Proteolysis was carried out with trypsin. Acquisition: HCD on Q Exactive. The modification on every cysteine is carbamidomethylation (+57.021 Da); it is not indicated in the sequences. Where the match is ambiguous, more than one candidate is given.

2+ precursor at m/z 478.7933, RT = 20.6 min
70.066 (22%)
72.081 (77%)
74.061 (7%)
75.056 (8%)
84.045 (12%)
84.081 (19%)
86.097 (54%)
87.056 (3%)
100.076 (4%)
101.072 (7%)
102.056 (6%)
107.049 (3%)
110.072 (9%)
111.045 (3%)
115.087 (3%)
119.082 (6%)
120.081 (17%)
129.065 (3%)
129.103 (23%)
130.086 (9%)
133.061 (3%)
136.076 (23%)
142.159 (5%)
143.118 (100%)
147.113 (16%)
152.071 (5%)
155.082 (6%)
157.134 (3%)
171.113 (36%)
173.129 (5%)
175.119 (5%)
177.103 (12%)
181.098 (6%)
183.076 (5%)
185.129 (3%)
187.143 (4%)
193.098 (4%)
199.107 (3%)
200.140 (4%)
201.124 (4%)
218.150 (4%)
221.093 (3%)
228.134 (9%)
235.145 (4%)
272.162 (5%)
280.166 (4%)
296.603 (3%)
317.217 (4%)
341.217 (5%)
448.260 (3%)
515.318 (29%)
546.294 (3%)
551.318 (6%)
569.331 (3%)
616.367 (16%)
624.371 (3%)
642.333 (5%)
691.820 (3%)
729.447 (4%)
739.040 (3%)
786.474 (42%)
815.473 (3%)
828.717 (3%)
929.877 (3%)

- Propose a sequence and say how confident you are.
  AVGLTPTVAK
Assignment confidence: firm, 99%

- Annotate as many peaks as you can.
  70.066: imm. P | 72.081: imm. V | 74.061: imm. T | 84.081: imm. K-NH3 | 86.097: imm. L/I | 129.103: y1-H2O | 130.086: y1-NH3 | 143.118: a2 | 147.113: y1 | 171.113: b2 | 181.098: internal-TP-H2O | 199.107: internal-TP | 200.140: a3 | 201.124: y2-NH3 | 218.150: y2 | 228.134: b3 | 272.162: internal-GLT | 317.217: y3 | 341.217: b4 | 515.318: y5 | 616.367: y6 | 729.447: y7 | 786.474: y8

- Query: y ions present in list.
  y1, y2, y3, y5, y6, y7 and y8.